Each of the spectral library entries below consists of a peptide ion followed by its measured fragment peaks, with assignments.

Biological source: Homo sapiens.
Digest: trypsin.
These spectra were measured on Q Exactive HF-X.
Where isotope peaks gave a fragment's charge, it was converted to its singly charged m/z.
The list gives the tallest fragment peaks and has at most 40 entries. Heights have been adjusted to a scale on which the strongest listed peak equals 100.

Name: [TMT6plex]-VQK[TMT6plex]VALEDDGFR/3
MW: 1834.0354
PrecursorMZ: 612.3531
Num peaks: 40
110.071 51
112.087 7 imm(R-NH3)
120.081 37 imm(F)
136.076 22
158.093 16 y1-NH3
173.150 8
175.119 41 y1
177.103 7
188.160 6
230.171 100 cleaved tag
248.181 7
301.244 16 a1
329.194 7
329.240 15 b1
376.276 10
379.210 79 y3
401.235 7
457.297 6 b2
492.835 10 b5++
494.237 27 y4
500.304 12
786.562 8 a3
814.556 14 b3
885.630 12
914.630 9
985.666 14
1097.747 9 b6
1185.696 6
1227.793 7
1272.728 9
1302.728 6
1342.821 16
1457.848 22
1507.818 8
1514.870 11
1521.793 8
1615.906 12
1678.923 51
1772.026 26
1836.048 47
Confidence: high

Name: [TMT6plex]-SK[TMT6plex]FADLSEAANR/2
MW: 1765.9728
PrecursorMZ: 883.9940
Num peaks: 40
112.087 3 imm(R-NH3)
155.126 3
156.124 3
158.093 3 y1-NH3
158.137 2
173.150 3
175.120 19 y1
186.154 2
188.160 2
230.171 33 cleaved tag
272.136 4 y2-NH3
376.277 2
377.240 2
431.237 11 y4
647.314 2 y6
674.462 3 b2
760.397 26 y7
826.336 4
875.492 5
941.370 3
1007.596 26 b5
1094.534 3
1120.681 3 b6
1207.713 5 b7
1308.761 3 a8
1319.746 2
1336.755 10 b8
1408.796 9
1451.790 3
1479.834 5
1538.826 4
1592.847 7
1595.847 7
1610.587 3
1610.862 19
1612.870 25
1703.933 2
1707.956 2
1750.965 10
1767.991 100
Confidence: high